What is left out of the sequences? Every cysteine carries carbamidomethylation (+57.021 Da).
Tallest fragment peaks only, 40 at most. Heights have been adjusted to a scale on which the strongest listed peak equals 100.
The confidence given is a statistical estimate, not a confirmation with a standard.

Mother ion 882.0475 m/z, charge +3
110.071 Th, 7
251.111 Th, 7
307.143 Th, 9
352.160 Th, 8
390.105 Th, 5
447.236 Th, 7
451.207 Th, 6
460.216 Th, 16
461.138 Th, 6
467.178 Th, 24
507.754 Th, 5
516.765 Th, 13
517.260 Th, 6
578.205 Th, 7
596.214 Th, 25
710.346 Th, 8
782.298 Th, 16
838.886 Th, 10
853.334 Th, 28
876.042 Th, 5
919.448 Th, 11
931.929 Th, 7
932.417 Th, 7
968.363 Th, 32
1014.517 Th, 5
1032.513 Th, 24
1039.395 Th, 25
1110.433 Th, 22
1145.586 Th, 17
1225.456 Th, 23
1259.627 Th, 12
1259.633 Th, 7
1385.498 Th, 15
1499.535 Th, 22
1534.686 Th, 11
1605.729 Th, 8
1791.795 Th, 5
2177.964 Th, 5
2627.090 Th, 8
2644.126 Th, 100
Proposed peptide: (ac)-AHTLSHTELLNCDAADAWECCK - confident
Molecular formula: C109H166N32O39S3
Theoretical neutral mass: 2643.1152 Da
Share of listed intensity explained: 91%
Bond coverage: 15 of 21
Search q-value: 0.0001
Measured neutral mass: 2643.121 Da
Peak labels: Imm-H = 110.071, b2+ = 251.111, y2+ = 307.143, b3+ = 352.160, int. NCD = 390.105, b4-H2O+ = 447.236, b8-H2O++ = 451.207, b8++ = 460.216, y3+ = 467.178, b9-H2O++ = 507.754, b9++ = 516.765, y4-H2O+ = 578.205, y4+ = 596.214, b12++ = 710.346, y5+ = 782.298, b15++ = 838.886, y6+ = 853.334, prec-H2O+++ = 876.042, b17++ = 931.929, y7+ = 968.363, b9-H2O+ = 1014.517, b9+ = 1032.513, y8+ = 1039.395, y9+ = 1110.433, b10+ = 1145.586, y10+ = 1225.456, b11+ = 1259.633, y11+ = 1385.498, y12+ = 1499.535, b13+ = 1534.686, b14+ = 1605.729, b16+ = 1791.795, b19+ = 2177.964, prec+ = 2644.126

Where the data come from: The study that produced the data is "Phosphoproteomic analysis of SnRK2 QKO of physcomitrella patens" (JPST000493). Sample details: organism: Physcomitrella patens. For digestion, trypsin was used. What were the spectra measured on? TripleTOF 5600.